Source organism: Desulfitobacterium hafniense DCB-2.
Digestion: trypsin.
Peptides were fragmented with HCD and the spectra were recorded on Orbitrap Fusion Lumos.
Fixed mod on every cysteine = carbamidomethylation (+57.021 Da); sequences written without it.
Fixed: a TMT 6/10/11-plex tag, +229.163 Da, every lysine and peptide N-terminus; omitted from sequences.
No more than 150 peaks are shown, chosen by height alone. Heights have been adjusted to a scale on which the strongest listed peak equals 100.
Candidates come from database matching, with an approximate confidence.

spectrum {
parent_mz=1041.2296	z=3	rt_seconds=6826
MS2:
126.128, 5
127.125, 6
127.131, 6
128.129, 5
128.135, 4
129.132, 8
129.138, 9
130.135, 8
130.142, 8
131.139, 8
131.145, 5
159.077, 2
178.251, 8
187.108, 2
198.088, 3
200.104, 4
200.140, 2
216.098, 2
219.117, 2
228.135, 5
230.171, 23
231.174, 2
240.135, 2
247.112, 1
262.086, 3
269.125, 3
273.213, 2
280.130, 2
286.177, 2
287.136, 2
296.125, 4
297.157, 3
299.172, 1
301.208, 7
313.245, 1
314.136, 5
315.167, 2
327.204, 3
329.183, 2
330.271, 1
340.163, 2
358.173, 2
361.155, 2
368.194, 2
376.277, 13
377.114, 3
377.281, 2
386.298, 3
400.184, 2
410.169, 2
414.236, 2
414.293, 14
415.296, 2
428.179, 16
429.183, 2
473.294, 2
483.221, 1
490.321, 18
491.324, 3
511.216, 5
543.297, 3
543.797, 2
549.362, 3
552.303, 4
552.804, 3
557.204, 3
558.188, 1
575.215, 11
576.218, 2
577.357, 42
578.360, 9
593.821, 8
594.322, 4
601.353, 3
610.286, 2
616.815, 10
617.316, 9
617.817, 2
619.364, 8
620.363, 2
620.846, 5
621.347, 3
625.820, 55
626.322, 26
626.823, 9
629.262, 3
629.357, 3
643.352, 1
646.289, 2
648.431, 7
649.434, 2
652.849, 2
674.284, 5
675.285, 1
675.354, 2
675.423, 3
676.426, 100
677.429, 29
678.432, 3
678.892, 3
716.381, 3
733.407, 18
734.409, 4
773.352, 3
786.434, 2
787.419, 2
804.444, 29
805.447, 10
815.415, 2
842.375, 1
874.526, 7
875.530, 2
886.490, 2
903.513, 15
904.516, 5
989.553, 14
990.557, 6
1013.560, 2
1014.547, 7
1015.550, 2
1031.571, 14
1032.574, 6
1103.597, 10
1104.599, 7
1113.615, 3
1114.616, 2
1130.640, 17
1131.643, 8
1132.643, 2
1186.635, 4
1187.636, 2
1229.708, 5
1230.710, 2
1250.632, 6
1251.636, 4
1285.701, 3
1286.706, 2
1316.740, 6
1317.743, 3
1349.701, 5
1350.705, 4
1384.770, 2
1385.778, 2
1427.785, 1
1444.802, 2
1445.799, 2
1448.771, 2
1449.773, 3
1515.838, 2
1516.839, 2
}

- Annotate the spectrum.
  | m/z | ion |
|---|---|
| 376.277 | y1 |
| 490.321 | y2 |
| 619.364 | y3 |
| 733.407 | y4 |
| 804.444 | y5 |
| 903.513 | y6 |
| 1031.571 | y7 |
| 1130.640 | y8 |
| 1229.708 | y9 |
| 1316.740 | y10 |
| 1444.802 | y11 |
| 1515.838 | y12 |
| 301.208 | b1 |
| 414.293 | b2 |
| 577.357 | b3 |
| 676.426 | b4 |
| 874.526 | b6 |
| 989.553 | b7 |
| 1103.597 | b8 |
| 1250.632 | b9 |
| 1349.701 | b10 |
| 1448.771 | b11 |
| 473.294 | y2-NH3 |
| 601.353 | y3-H2O |
| 716.381 | y4-NH3 |
| 786.434 | y5-H2O |
| 787.419 | y5-NH3 |
| 886.490 | y6-NH3 |
| 1013.560 | y7-H2O |
| 1014.547 | y7-NH3 |
| 1113.615 | y8-NH3 |
| 1427.785 | y11-NH3 |
| 1186.635 | b9-CH4SO |
| 1285.701 | b10-CH4SO |
| 1384.770 | b11-CH4SO |
| 273.213 | a1 |
| 386.298 | a2 |
| 549.362 | a3 |
| 648.431 | a4 |
| 159.077 | int(SA) |
| 187.108 | int(VS) |
| 198.088 | int(QS-H2O) |
| 200.104 | int(AQ) |
| 200.140 | int(VQ-CO) |
| 216.098 | int(QS) |
| 219.117 | int(M(ox)V-CO) |
| 228.135 | int(VQ) |
| 247.112 | int(M(ox)V) |
| 262.086 | int(NM(ox)) |
| 269.125 | int(AQS-H2O) |
| 286.177 | int(VVS) |
| 287.136 | int(AQS) |
| 296.125 | int(PTD-H2O) |
| 297.157 | int(QSV-H2O) |
| 299.172 | int(QVA) |
| 314.136 | int(PTD) |
| 315.167 | int(QSV) |
| 327.204 | int(VVQ) |
| 329.183 | int(VSAA) |
| 358.173 | int(SAAQ) |
| 361.155 | int(NM(ox)V) |
| 377.114 | int(DNM(ox)) |
| 414.236 | int(QSVV) |
| 428.179 | int(PTDN) |
| 575.215 | int(PTDNM(ox)) |
| 674.284 | int(PTDNM(ox)V) |
| 230.171 | intact tag |
| 126.128 | reporter |
| 127.125 | reporter |
| 127.131 | reporter |
| 128.129 | reporter |
| 128.135 | reporter |
| 129.132 | reporter |
| 129.138 | reporter |
| 130.135 | reporter |
| 130.142 | reporter |
| 131.139 | reporter |
| 131.145 | reporter |
| 231.174 | intact tag M+1 |
| 377.281 | y1 M+1 |
| 415.296 | b2 M+1 |
| 429.183 | int(PTDN) M+1 |
| 491.324 | y2 M+1 |
| 576.218 | int(PTDNM(ox)) M+1 |
| 578.360 | b3 M+1 |
| 620.363 | y3 M+1 |
| 649.434 | a4 M+1 |
| 675.285 | int(PTDNM(ox)V) M+1 |
| 677.429 | b4 M+1 |
| 678.432 | b4 M+2 |
| 734.409 | y4 M+1 |
| 805.447 | y5 M+1 |
| 875.530 | b6 M+1 |
| 904.516 | y6 M+1 |
| 990.557 | b7 M+1 |
| 1015.550 | y7-NH3 M+1 |
| 1032.574 | y7 M+1 |
| 1104.599 | b8 M+1 |
| 1114.616 | y8-NH3 M+1 |
| 1131.643 | y8 M+1 |
| 1132.643 | y8 M+2 |
| 1187.636 | b9-CH4SO M+1 |
| 1230.710 | y9 M+1 |
| 1251.636 | b9 M+1 |
| 1286.706 | b10-CH4SO M+1 |
| 1317.743 | y10 M+1 |
| 1350.705 | b10 M+1 |
| 1385.778 | b11-CH4SO M+1 |
| 1445.799 | y11 M+1 |
| 1449.773 | b11 M+1 |
| 1516.839 | y12 M+1 |

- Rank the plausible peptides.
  {"AIYVPTDNM(ox)VVSAAQSVVQVANENK": 0.99}

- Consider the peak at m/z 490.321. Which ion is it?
  That peak, m/z 490.321, is y2: the last 2 residues (NK), charge 1+.

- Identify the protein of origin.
  ABC transporter substrate-binding protein (Dhaf_2828, B8FXD3), residues 236 to 260.